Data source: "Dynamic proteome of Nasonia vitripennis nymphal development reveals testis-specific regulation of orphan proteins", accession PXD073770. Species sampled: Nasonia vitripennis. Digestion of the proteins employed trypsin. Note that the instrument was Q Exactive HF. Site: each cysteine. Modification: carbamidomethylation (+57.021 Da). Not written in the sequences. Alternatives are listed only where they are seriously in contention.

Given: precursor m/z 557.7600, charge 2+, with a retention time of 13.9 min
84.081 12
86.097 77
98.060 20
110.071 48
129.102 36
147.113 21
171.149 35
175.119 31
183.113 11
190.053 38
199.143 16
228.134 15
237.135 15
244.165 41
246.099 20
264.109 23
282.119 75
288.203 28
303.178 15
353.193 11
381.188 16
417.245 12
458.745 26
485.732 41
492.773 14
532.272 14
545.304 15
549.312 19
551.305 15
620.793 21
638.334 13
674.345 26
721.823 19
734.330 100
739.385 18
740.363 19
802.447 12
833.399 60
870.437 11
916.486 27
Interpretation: GSHVSDDEIR
P(correct): 99%
Not ruled out: none in contention
Modifications: none
Precursor error: +0.3 ppm
Intensity explained: 51%
Bond coverage: 7 of 9
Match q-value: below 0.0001
Measured neutral mass: 1113.505 Da
Peak assignments: 734.330 [y(6)], 86.097 [L/I immonium], 282.119 [b(3)], 833.399 [y(7)], 110.071 [H immonium], 485.732 [y(8)^2], 175.119 [y(1)], 288.203 [y(2)], 264.109 [b(3)-H2O], 381.188 [b(4)], 237.135 [int HV], 532.272 [y(4)], 417.245 [y(3)], 353.193 [a(4)]